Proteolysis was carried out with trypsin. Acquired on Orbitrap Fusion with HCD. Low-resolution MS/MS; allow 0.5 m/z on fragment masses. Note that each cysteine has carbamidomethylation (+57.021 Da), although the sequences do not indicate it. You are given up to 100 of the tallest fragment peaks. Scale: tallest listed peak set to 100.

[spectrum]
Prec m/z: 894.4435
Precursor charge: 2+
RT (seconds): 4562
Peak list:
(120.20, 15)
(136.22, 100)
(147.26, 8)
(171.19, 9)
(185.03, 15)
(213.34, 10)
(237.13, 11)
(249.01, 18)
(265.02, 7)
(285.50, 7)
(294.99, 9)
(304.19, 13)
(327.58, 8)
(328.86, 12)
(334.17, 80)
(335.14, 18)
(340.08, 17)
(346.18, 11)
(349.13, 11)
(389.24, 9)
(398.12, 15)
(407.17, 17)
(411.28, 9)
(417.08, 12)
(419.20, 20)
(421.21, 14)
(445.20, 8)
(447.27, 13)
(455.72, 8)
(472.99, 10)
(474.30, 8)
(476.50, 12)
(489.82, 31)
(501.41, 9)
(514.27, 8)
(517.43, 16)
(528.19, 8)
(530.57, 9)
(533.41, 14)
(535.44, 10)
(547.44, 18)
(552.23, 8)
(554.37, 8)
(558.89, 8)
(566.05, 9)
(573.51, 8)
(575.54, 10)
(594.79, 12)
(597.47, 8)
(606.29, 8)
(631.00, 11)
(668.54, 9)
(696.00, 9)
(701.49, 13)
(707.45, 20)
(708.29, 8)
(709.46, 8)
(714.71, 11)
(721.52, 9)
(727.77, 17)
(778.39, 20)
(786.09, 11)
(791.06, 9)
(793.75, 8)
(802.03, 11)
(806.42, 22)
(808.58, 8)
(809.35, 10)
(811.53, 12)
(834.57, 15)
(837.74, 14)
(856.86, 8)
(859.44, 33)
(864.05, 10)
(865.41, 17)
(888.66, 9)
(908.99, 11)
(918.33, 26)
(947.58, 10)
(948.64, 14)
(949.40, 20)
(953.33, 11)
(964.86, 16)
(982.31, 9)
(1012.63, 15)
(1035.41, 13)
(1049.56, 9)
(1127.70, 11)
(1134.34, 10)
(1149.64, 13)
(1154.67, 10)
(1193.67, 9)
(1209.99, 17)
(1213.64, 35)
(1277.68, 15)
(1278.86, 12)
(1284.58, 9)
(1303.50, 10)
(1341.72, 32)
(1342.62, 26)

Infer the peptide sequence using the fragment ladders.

A precursor at m/z 894.4435 with charge 2+ means a neutral mass of 1786.872 Da.

Series: y; read from: C-terminus; start: water plus a proton (19.018):
y1 147.26: +128.24 = K/Q
y3 407.17: +259.91 = a gap, perhaps E + M, or F + L/I, or L/I + M(+15.99), or P + Y
y4 535.44: +128.27 = K/Q
y5 721.52: +186.08 = W
y6 778.39: +56.87 = G
y7 865.41: +87.02 = S
y8 1012.63: +147.22 = F
y10 1213.64: +201.01 = a gap, perhaps N + S
y11 1284.58: +70.94 = A
y12 1341.72: +57.14 = G
From the last y ion to the whole peptide (MH+): 446.16 = an unresolved gap

b ions, from the N-terminus, starting at a proton (1.007):
b2 171.19: +170.18 = a gap, perhaps A + V, or G + L/I
b3 334.17: +162.98 = Y
b4 447.27: +113.10 = L/I

These steps get as far as [170.18]YLGA[201.01]FSGW(K/Q)[259.91](K/Q), leaving the gaps open. L is written for L/I.

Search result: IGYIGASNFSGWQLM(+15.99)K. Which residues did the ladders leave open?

170.18 Da is IG, whose residues add up to 170.106.
201.01 Da is SN, whose residues add up to 201.075.
259.91 Da is LM(+15.99), whose residues add up to 260.119.
Total: 1786.871 Da calculated, 1786.872 Da from the precursor.

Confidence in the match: 99%
Explained peaks: 136.22 -> Imm-Y, 334.17 -> b(3), 1213.64 -> y(10), 1341.72 -> y(12), 1342.62 -> y(12)+i, 778.39 -> y(6), 419.20 -> a(4), 407.17 -> y(3), 865.41 -> y(7), 120.20 -> Imm-F, 1012.63 -> y(8), 447.27 -> b(4), 535.44 -> y(4), 809.35 -> y(14)^2, 389.24 -> y(3)-18, 1284.58 -> y(11), 171.19 -> b(2), 721.52 -> y(5), 1049.56 -> b(11)-18, 147.26 -> y(1)